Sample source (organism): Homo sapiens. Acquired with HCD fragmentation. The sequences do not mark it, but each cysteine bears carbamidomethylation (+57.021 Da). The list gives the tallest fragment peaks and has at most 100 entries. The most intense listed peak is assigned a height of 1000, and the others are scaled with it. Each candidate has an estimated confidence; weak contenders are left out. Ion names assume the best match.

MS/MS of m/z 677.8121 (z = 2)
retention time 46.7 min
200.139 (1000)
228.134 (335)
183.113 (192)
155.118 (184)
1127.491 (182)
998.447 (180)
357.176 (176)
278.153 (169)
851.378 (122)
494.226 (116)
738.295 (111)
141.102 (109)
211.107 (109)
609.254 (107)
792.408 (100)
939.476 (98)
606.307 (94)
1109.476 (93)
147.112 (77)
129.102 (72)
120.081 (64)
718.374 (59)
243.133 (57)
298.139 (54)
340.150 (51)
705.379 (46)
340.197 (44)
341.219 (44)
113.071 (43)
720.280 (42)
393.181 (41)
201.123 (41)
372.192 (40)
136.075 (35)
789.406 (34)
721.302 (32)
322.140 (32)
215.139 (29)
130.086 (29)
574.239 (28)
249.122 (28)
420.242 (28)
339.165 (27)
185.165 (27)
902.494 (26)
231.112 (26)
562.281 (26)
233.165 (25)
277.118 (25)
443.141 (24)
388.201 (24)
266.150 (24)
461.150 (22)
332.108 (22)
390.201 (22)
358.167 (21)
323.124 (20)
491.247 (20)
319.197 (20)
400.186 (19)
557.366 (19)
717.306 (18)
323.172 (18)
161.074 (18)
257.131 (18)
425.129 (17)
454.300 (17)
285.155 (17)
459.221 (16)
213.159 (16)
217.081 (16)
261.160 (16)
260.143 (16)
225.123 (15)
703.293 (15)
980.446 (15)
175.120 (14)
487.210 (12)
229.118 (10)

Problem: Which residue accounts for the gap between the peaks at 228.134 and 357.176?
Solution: For a gap of 129.042, the match is glutamate (E), with residue mass 129.043.

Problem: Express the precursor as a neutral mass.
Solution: 1353.610 Da, from (m/z − 1.00728) × 2.

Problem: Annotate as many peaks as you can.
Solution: y1 +K = 147.112; y2 +M = 278.153; y3 +D = 393.181; y4 +T = 494.226; y5 +D = 609.254; y6 +E = 738.295; y7 +L = 851.378; y8 +F = 998.447; y9 +E = 1127.491; b2 +NI = 228.134; b3 +E = 357.176; y1-H2O = 129.102; y1-NH3 = 130.086; y2-H2O = 260.143; y6-H2O = 720.280; y8-H2O = 980.446; y9-H2O = 1109.476; b2-NH3 = 211.107; b3-H2O = 339.165; b3-NH3 = 340.150; a2 = 200.139; internal-IE-CO = 215.139; internal-DT = 217.081; internal-IE-H2O = 225.123; internal-FL-CO = 233.165; internal-IE = 243.133; internal-EF-CO = 249.122; internal-FL = 261.160; internal-EF = 277.118; internal-DTD = 332.108; internal-IEF-H2O = 372.192; internal-IEF = 390.201; internal-EDTD = 461.150; immonium F = 120.081

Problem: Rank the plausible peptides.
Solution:
* NIEFLEDTDMK [firm]